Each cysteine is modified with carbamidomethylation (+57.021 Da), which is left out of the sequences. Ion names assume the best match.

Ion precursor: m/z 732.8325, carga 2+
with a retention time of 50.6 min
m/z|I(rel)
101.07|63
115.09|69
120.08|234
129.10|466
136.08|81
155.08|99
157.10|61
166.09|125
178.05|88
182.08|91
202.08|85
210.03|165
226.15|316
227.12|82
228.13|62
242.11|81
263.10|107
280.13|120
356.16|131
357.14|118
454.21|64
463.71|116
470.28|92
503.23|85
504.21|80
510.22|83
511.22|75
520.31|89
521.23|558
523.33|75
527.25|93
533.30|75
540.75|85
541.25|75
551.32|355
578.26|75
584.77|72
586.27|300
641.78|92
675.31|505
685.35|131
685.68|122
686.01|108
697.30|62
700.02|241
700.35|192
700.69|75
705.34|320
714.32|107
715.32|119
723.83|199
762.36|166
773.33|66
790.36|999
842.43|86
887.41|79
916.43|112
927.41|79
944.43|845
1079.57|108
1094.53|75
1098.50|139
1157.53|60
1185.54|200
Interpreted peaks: {"y1": 166.09, "y2": 280.13, "y5": 521.23, "y6": 578.26, "y7": 675.31, "b7": 586.27, "b9": 790.36, "b10": 887.41, "b11": 944.43, "b13": 1098.50, "b14": 1185.54, "y2-NH3": 263.10, "y5-H2O": 503.23, "y5-NH3": 504.21, "y8-H2O": 714.32, "b2-NH3": 227.12, "b6-H2O": 454.21, "b8-H2O": 715.32, "b9-NH3": 773.33, "b11-NH3": 927.41, "b11-H2O(2+)": 463.71, "b13-H2O(2+)": 540.75, "b13-NH3(2+)": 541.25, "b15-NH3(2+)": 641.78, "a9": 762.36, "a11": 916.43, "precursor-H2O(2+)": 723.83, "internal GP": 155.08, "internal SN": 202.08, "internal PGS": 242.11, "internal PGSN": 356.16, "F immonium": 120.08}
Peptide: SRGGGGNFGPGPGSNF
Estimated confidence: fairly high
Not ruled out: -
Molecular formula: C62H89N21O21
Error: -2.6 ppm
Share of listed intensity explained: 60%
Backbone bonds with an ion: 7 of 15
Source protein: Heterogeneous nuclear ribonucleoproteins A2/B1 (HNRNPA2B1, P22626)

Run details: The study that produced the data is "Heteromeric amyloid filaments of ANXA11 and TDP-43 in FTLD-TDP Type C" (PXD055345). The sample derives from Homo sapiens. Cleaved with chymotrypsin. The peptide ions were fragmented by HCD; the mass spectrometer was Q Exactive Plus.